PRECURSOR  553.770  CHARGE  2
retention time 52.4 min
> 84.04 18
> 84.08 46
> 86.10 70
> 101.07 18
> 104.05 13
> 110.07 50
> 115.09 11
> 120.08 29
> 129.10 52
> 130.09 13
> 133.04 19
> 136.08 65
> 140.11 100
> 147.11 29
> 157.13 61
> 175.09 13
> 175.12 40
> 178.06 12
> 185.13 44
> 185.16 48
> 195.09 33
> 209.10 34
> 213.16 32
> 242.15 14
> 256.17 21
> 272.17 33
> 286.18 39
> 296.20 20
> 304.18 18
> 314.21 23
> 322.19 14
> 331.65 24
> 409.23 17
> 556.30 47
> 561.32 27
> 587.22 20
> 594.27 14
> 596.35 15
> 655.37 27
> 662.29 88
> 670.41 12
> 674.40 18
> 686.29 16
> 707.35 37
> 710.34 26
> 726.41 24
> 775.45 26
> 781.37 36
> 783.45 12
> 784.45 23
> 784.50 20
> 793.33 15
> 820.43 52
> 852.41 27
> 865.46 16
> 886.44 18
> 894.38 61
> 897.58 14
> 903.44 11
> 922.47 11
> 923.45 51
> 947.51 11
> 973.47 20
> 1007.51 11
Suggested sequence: VLTMPETC[+57.0215]R (99%)
Elemental formula: C45H79N13O15S2 | Monoisotopic mass: 1105.5260 Da | Explained intensity: 25% | Bonds covered: 4 of 8 | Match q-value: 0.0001 | From protein: 26S proteasome non-ATPase regulatory subunit 1 (PSMD1, Q99460) | Position in protein: 891-899 | Organism: Homo sapiens | Precursor neutral mass: 1105.525 Da | Residues the ladder does not order: V1-L2, P5-C8
Assigned peaks: imm(E-H2O) (84.04), imm(L/I) (86.10), imm(M) (104.05), imm(C(cam)) (133.04), y1+ (175.12), a2+ (185.16), b2+ (213.16), b3-H2O+ (296.20), b3+ (314.21), y5++ (331.65), y5+ (662.29), y6+ (793.33), y7+ (894.38)
Likely interfering peptide: ALAAAGYDVEK (2+), giving y1+ (147.11), b2+ (185.13), b3+ (256.17), y6+ (710.34), y7+ (781.37), y8+ (852.41), y9+ (923.45)

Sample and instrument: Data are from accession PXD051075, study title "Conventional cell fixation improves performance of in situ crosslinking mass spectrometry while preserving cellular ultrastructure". Species listed for the study: Escherichia coli and Homo sapiens. The study tests whether pre-fixing cells with 4% formaldehyde, optionally followed by Triton X-100 permeabilization, preserves cell structure and improves in situ protein labeling and crosslinking for crosslinking mass spectrometry. These runs are monovalent NHS-ester labeling experiments in A549 lung carcinoma cells, comparing live cells with formaldehyde-fixed and fixed plus permeabilized cells, to measure the percent of the proteome labeled. Recorded for this sample: strain: A549; material: cells; treatment: 4% formaldehyde fixation; dose: 1 mM labeling reagent; time: 30 min labeling; medium: Ham's F-12K with 10% FBS. Proteolysis: trypsin. Mass spectrometer: Orbitrap Eclipse. Fragmentation method: HCD.